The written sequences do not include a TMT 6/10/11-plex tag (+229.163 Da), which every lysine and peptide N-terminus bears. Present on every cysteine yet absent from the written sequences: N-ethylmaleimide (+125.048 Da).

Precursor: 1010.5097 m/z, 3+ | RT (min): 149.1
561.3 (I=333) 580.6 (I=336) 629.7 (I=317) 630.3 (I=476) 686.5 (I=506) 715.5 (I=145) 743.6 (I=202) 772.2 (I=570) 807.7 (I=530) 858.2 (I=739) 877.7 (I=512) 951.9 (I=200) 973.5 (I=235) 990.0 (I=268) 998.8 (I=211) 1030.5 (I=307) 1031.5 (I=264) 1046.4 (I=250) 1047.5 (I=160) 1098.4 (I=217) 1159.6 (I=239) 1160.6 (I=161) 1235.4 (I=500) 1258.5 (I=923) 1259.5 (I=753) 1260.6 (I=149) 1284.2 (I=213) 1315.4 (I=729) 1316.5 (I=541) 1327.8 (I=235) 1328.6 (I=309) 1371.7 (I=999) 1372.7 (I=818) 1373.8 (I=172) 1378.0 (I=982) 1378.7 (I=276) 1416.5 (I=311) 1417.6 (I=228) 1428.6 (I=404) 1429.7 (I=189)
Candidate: NTPEFDILVIGGGATGCGCALDAVTR
Posterior probability: 0.90
Also possible: none in contention
Explained intensity: 71%
Cleavages seen: 12 of 25
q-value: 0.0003
Protein: Glycerol-3-phosphate dehydrogenase, mitochondrial (Gpd2, Q64521)
Position in protein: 66-91
Precursor neutral mass: 3028.507 Da
Residues the ladder does not order: N1-I7, V9-I10, C19-L21, D22-A23, T25-R26
Peaks accounted for: 561.3 (y5), 629.7 (y10 2+ or b9 2+), 772.2 (b13 2+), 807.7 (b14 2+), 858.2 (b15 2+), 973.5 (y8), 1030.5 (y9), 1046.4 (b7), 1047.5 (b7 iso1), 1159.6 (b8), 1160.6 (b8 iso1), 1235.4 (b21 2+), 1258.5 (y10), 1259.5 (y10 iso1), 1315.4 (y11), 1316.5 (y11 iso1), 1327.8 (b23 2+), 1371.7 (b10), 1372.7 (b10 iso1), 1378.0 (b24 2+), 1416.5 (y12), 1417.6 (y12 iso1), 1428.6 (b11 or b25 2+)

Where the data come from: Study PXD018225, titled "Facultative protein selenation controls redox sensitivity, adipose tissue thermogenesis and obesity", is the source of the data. Derived from Mus musculus. Digestion of the proteins employed trypsin. Spectra were acquired by CID fragmentation; the instrument was LTQ Orbitrap Velos. Expect fragment mass errors of up to 0.5 m/z.